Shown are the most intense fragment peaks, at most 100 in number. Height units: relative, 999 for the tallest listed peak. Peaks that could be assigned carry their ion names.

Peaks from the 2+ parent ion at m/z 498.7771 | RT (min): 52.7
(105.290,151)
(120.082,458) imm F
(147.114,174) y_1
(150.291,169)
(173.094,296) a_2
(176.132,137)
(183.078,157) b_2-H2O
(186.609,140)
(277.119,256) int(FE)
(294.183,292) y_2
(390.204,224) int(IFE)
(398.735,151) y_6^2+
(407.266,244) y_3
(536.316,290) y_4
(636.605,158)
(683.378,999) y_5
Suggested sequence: EAIFELFK
Conf.: almost certain, 99%
Calculated mass: 995.5328 Da
Precursor error: +6.9 ppm
Intensity explained: 82%
Backbone bonds with an ion: 6 of 7
Protein: Carbon monoxide dehydrogenase (SAMN02745219_00981, A0A1M6DNC7)
Measured neutral mass: 995.540 Da
Order not shown by the fragments: E1-A2

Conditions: Sampled organism(s): Desulfofundulus sp. TPOSR. Experimental condition: strain: TPOSR (DSM 110707); genome: GCF_011393055.1; material: cells; treatment: methanol (20 mM) as electron donor; time: mid-exponential phase. Proteolytic enzyme: trypsin. Mass spectrometer: Orbitrap Exploris 480. Fragmentation method: HCD.